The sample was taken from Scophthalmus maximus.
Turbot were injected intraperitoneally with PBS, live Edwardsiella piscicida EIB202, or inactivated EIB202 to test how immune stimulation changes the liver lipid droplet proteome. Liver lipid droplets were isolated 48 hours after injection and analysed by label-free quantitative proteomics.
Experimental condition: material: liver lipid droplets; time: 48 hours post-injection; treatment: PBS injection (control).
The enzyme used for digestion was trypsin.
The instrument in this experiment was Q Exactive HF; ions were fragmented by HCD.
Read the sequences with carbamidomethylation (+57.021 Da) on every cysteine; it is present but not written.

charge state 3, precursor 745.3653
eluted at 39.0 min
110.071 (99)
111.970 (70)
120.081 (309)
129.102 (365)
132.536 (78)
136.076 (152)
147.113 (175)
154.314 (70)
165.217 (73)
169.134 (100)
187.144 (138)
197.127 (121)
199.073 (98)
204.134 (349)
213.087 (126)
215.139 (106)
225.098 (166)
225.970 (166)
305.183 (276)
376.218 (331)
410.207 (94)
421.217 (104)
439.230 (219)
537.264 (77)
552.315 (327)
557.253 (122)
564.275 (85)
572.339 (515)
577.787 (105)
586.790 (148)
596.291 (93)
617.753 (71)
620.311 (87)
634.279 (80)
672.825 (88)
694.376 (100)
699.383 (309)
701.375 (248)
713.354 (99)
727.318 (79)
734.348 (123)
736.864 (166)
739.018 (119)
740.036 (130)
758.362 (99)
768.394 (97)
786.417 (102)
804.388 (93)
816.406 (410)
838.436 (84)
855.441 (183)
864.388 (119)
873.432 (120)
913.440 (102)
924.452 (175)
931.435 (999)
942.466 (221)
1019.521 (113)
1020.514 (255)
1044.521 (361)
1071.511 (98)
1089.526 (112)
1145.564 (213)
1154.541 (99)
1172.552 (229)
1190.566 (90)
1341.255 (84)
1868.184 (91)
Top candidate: SHTLIFSSSETLDDEPVATGK
How sure: 0.99
Modified residues: none
Elemental formula: C96H152N24O37
Calculated mass: 2233.0750 Da
Share of listed intensity explained: 68%
Bonds covered: 15 of 20
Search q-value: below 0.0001
Source protein: Putative neurabin-1-like (SMAX5B_018578, A0A2U9CAS6)
Protein's organism: Scophthalmus maximus
Residues whose order the peaks leave open: S1-H2, T3-L4, S8-E10, P16-V17
Matched peaks: 147.113 y_1, 204.134 y_2, 305.183 y_3, 376.218 y_4, 572.339 y_6, 701.375 y_7, 816.406 y_8, 931.435 y_9, 1044.521 y_10, 1145.564 y_11, 225.098 b_2, 439.230 b_4, 552.315 b_5, 699.383 b_6, 786.417 b_7, 1089.526 b_10, 1190.566 b_11, 129.102 y_1-18, 913.440 y_9-18, 564.275 y_11-18^2, 421.217 b_4-18, 768.394 b_7-18, 855.441 b_8-18, 942.466 b_9-18, 1071.511 b_10-18, 1172.552 b_11-18, 586.790 b_11-18^2, 758.362 b_14-18^2, 169.134 PV-28 internal, 187.144 TL-28 internal, 197.127 PV internal, 215.139 TL internal, 110.071 imm(H), 120.081 imm(F)